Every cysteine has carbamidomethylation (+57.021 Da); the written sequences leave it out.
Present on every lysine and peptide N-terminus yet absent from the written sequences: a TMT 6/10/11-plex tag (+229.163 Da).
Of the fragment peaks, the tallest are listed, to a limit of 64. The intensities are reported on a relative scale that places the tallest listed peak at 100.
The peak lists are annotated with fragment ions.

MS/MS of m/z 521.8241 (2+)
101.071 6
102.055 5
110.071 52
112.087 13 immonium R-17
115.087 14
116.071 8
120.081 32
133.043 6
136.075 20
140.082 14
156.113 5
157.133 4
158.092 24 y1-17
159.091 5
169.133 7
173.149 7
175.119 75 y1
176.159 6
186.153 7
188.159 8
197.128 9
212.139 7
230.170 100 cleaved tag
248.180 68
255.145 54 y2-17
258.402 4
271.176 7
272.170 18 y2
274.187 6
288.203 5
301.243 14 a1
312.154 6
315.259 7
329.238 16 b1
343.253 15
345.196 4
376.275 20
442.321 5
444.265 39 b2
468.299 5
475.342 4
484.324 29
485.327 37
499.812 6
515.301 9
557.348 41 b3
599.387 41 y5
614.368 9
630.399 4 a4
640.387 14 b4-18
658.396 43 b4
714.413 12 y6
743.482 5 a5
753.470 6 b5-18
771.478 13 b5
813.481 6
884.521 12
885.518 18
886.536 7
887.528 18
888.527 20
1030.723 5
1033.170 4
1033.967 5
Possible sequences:
1) VDLTLPR | 99%
PTMs: only the fixed ones
Formula: C44[13C]4H84N11[15N]O13
Precursor error: -4.7 ppm
Explained intensity: 49%
Protein's organism: Mus musculus
Neutral mass: 1041.634 Da
Order not fixed by the main ion series: none

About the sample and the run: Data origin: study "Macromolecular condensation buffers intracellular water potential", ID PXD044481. Sample: Mus musculus. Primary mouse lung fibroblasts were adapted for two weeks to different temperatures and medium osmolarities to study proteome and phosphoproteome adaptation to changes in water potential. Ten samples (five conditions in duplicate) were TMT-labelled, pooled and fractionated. Sample details: material: primary lung fibroblasts; tmt channels: control, hypoosmotic, hyperosmotic, low temperature, high temperature (duplicates) mixed in one run. Protein cleavage by trypsin. Instrument and fragmentation method: Q Exactive, HCD.